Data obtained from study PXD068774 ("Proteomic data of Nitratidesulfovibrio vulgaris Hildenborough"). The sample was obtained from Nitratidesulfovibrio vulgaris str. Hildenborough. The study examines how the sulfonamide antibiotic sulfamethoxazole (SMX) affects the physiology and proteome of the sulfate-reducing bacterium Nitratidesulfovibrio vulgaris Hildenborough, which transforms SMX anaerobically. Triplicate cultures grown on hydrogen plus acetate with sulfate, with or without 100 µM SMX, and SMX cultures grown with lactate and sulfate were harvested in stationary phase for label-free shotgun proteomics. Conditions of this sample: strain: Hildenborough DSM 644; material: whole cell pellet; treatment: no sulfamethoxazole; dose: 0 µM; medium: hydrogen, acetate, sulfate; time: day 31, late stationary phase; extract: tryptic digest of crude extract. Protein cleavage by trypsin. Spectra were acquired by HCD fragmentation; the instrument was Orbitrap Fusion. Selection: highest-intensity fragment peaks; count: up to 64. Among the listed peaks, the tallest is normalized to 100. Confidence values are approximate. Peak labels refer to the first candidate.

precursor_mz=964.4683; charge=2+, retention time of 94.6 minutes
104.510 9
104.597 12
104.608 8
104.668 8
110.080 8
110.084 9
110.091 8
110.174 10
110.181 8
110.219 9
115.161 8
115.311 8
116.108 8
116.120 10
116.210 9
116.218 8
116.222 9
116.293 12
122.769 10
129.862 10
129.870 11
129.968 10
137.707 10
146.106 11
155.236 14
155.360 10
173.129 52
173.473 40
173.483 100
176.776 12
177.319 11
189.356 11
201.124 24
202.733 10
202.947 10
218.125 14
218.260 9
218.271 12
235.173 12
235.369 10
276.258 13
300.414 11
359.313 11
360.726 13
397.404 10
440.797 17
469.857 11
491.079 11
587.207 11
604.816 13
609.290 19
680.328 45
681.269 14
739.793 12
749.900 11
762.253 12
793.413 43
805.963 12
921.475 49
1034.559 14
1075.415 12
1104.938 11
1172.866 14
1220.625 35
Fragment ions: 609.290 y5+, 680.328 y6+, 793.413 y7+, 921.475 y8+, 1034.559 y9+, 1220.625 y11+, 201.124 b2+, 173.129 a2+
Best candidate: TVATDGYDAIQIAFDEAK
Confidence in the match: fairly confident, 90%
Competing matches: none close
Chemical formula: C85H130N20O31 | Monoisotopic mass: 1926.9211 Da | Precursor mass error: +0.5 ppm | Intensity explained: 28% | Bond coverage: 7 of 17 | Protein match: Large ribosomal subunit protein uL3 (rplC, Q72CI0) | Species: Nitratidesulfovibrio vulgaris | Observed mass: 1926.922 Da